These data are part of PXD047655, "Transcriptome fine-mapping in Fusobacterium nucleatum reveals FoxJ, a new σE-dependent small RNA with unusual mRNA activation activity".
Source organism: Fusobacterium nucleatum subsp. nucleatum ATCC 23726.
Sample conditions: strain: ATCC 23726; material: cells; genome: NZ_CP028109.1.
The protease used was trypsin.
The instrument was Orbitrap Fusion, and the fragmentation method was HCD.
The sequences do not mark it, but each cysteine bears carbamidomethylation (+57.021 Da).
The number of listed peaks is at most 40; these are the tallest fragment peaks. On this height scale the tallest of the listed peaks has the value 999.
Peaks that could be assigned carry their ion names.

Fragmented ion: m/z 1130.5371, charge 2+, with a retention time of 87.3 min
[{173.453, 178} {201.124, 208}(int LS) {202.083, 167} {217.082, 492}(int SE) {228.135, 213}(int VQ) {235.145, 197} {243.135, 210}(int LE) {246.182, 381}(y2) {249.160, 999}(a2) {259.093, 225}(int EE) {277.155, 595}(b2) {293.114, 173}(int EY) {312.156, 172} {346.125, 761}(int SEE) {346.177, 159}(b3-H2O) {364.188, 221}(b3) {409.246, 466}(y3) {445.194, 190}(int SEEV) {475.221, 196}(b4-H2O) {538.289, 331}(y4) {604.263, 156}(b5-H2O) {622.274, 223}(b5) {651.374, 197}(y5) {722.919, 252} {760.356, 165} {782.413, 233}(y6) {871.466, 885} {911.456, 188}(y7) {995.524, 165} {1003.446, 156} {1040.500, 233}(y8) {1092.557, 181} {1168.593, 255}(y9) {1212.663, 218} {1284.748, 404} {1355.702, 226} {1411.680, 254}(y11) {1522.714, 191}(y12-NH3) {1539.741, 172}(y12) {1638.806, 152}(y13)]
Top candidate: YLSEEVQNEKEEMLEYVK
Probability: 99%
Formula: C99H154N22O36S; Error: -0.9 ppm; From protein: HDIG domain protein (HMPREF0397_0394, D5RB09); Species: Fusobacterium nucleatum; Neutral mass: 2259.060 Da